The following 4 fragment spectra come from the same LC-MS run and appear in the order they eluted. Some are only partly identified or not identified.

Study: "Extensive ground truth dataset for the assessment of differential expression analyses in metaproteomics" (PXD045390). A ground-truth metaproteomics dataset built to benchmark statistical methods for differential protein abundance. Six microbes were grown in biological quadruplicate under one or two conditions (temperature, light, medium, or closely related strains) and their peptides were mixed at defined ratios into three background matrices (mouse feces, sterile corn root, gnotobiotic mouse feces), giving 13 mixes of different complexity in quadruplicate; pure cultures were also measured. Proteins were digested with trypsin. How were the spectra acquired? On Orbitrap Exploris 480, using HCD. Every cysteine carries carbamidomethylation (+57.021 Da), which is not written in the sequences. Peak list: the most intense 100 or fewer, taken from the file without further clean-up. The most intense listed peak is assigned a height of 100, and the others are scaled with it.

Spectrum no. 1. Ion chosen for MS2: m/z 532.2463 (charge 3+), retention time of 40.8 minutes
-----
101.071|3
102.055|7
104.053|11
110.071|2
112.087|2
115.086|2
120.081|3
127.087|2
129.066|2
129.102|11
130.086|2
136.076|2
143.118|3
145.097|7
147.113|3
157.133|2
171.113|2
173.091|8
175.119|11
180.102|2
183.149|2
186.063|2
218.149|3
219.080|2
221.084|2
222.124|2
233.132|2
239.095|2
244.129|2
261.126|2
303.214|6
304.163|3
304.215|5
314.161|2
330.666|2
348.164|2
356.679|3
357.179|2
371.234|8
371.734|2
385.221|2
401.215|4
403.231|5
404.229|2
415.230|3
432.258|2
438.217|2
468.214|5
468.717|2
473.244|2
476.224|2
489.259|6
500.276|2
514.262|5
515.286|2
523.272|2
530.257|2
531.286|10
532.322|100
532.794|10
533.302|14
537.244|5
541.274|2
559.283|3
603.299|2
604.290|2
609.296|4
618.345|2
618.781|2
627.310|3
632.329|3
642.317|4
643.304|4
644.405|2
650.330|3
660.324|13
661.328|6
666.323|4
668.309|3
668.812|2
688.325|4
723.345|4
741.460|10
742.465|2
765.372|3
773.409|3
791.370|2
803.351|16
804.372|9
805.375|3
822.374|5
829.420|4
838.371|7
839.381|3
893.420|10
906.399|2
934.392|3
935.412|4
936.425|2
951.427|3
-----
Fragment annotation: 175.119: y1 +R; 304.163: y2 +E; 403.231: y3 +V; 660.324: y5 +EQ; 330.666: y5++; 791.370: y6 +M; 906.399: y7 +D; 385.221: b3 +RVE; 559.283: b5 +SS; 688.325: b6 +E; 803.351: b7 +D; 934.392: b8 +M; 514.262: y4-NH3; 642.317: y5-H2O; 643.304: y5-NH3; 120.081: b2-NH3++; 541.274: b5-H2O; 531.286: a5; 357.179: EQV internal; 101.071: immonium Q; 102.055: immonium E; 104.053: immonium M; 112.087: immonium R-NH3; 661.328: y5 iso1
Candidates: {"RVESSEDMEQVER as its M+1 isotope": "99%"}
Calculated mass: 1592.7100 Da; Bonds covered: 8 of 12; Order not fixed by the main ion series: R1-E3, E9-Q10

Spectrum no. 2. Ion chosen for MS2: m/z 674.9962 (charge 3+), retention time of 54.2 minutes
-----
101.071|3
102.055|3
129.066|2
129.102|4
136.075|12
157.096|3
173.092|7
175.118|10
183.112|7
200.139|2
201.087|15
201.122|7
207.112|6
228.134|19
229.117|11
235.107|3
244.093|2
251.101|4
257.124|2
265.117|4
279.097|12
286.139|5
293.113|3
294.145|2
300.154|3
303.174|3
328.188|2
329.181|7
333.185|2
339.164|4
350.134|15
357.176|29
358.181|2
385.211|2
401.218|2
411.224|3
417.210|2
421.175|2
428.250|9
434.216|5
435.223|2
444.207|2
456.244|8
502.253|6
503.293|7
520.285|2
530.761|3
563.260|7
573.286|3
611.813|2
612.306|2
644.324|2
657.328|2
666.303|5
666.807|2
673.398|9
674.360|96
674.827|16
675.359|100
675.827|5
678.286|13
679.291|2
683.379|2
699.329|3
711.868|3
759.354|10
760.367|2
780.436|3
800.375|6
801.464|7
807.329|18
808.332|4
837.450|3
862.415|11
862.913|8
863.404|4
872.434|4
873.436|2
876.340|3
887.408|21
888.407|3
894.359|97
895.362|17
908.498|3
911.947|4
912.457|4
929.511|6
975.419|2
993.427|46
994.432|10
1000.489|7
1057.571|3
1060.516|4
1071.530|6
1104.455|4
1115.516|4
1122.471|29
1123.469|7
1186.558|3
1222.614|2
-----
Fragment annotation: 175.118: y1 +R; 401.218: y3 +PE; 683.379: y6 +PGK; 780.436: y7 +P; 837.450: y8 +G; 908.498: y9 +A; 1222.614: y12 +NAE; 611.813: y12++; 711.868: y14++ +SL; 862.415: y17++ +N(deam)GE; 911.947: y18++ +V; 201.087: b2 +AE; 300.154: b3 +V; 333.185: y6-H2O++; 173.092: a2; 102.055: immonium E; 862.913: y17++ iso1
Candidates: {"AEVN(deam)GESLNAEAGPPGKPER": "90%"}
Calculated mass: 2021.9654 Da; Bonds covered: 10 of 19; Order not fixed by the main ion series: A1-E2, N4-E6, S7-L8, N9-E11, P15-K17, P18-E19

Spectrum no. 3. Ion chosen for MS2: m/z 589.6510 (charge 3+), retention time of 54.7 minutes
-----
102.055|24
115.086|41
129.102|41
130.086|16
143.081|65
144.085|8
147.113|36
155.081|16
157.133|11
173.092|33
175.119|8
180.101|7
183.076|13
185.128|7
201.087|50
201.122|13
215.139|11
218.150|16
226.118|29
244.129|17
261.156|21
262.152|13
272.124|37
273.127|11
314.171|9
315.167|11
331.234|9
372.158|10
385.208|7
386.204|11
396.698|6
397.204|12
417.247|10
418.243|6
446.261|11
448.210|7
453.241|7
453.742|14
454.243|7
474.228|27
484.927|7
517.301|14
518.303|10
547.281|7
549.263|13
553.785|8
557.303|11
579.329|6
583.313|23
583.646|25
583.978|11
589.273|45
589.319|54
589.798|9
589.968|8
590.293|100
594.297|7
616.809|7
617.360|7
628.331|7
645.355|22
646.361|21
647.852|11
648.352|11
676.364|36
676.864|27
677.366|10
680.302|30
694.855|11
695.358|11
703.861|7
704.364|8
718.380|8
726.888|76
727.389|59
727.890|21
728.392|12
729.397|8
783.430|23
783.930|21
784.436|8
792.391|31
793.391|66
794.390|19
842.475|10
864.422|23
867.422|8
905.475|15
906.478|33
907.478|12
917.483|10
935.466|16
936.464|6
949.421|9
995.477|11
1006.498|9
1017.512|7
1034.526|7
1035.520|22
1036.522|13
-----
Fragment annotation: 147.113: y1 +K; 261.156: y2 +N; 417.247: y4 +GV; 617.360: y6 +TV; 579.329: y10++; 647.852: y11++ +H; 676.364: y12++ +G; 726.888: y13++ +T; 484.927: y13+++; 783.430: y14++ +I; 201.087: b2 +EA; 314.171: b3 +I; 703.861: b13++; 129.102: y1-H2O; 130.086: y1-NH3; 244.129: y2-NH3; 718.380: y13-NH3++; 183.076: b2-H2O; 397.204: b4-H2O; 616.809: b11-H2O++; 694.855: b13-H2O++; 102.055: a1; 173.092: a2; 583.313: precursor-H2O+++; 589.319: precursor+++; 583.646: precursor-H2O+++ iso1; 583.978: precursor-H2O+++ iso2; 648.352: y11++ iso1; 676.864: y12++ iso1; 677.366: y12++ iso2; 695.358: b13-H2O++ iso1; 704.364: b13++ iso1; 727.389: y13++ iso1; 727.890: y13++ iso2; 728.392: y13++ iso3; 783.930: y14++ iso1; 784.436: y14++ iso2
Candidates: {"EAITGHRPTWTVGVNK as its M+1 isotope": "99%"}
Calculated mass: 1764.9271 Da; Bonds covered: 10 of 15; Order not fixed by the main ion series: E1-A2, R7-W10, T11-V12

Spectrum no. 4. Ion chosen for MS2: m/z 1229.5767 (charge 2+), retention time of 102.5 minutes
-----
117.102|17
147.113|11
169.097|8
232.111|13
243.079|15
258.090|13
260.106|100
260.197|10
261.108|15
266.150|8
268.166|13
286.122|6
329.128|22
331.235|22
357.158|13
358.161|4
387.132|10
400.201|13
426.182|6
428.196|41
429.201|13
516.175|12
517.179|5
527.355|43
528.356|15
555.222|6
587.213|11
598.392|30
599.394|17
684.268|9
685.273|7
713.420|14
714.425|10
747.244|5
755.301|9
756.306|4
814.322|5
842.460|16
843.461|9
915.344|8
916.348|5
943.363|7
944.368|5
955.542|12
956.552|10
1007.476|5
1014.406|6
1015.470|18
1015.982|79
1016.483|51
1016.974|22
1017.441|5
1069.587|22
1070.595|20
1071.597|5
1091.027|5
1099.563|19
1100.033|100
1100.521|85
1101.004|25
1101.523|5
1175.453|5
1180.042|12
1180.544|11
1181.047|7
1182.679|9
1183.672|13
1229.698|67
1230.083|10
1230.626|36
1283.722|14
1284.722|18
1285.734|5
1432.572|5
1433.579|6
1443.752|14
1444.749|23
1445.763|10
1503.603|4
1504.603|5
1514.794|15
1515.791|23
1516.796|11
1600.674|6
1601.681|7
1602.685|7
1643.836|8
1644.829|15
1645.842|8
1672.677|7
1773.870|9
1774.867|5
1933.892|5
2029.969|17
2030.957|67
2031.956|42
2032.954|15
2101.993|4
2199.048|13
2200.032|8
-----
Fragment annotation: 147.113: y1 +K; 260.197: y2 +I; 331.235: y3 +A; 527.355: y5 +PV; 598.392: y6 +A; 713.420: y7 +D; 842.460: y8 +E; 955.542: y9 +L; 1183.672: y11 +LN(deam); 1284.722: y12 +T; 1444.749: y13 +C; 1515.791: y14 +A; 1644.829: y15 +E; 1773.870: y16 +E; 1933.892: y17 +C; 2030.957: y18 +P; 1015.982: y18++; 2101.993: y19 +A; 2199.048: y20 +P; 1100.033: y20++; 1180.042: y21++ +C; 260.106: b2 +VC; 357.158: b3 +P; 428.196: b4 +A; 814.322: b7 +PCE; 943.363: b8 +E; 1014.406: b9 +A; 1503.603: b13; 1007.476: y18-NH3++; 1091.027: y20-H2O++; 232.111: a2; 400.201: a4; 169.097: PA internal; 258.090: CP internal; 266.150: PAP internal; 268.166: APV internal; 329.128: CPA internal; 358.161: N(deam)LE internal; 426.182: CPAP internal; 429.201: LEDA internal; 516.175: PCEE internal; 555.222: PAPCE internal; 587.213: PCEEA internal; 684.268: PAPCEE internal; 747.244: PCEEAC internal; 261.108: b2 iso1; 517.179: PCEE internal iso1; 528.356: y5 iso1; 599.394: y6 iso1; 685.273: PAPCEE internal iso1; 714.425: y7 iso1; 843.461: y8 iso1; 944.368: b8 iso1; 956.552: y9 iso1; 1016.483: y18++ iso1; 1180.544: y21++ iso1; 1181.047: y21++ iso2; 1285.734: y12 iso1; 1445.763: y13 iso1; 1504.603: b13 iso1; 1516.796: y14 iso1; 1645.842: y15 iso1; 1774.867: y16 iso1; 2031.956: y18 iso1; 2032.954: y18 iso2
Candidates: {"VCPAPCEEACTLN(deam)LEDAPVAIK": "80%", "VCPAPCEEACTLNLEDAPVAIK as its M+1 isotope": "10%"}
A deamidated peptide is hard to tell from a heavier isotope of the unmodified one.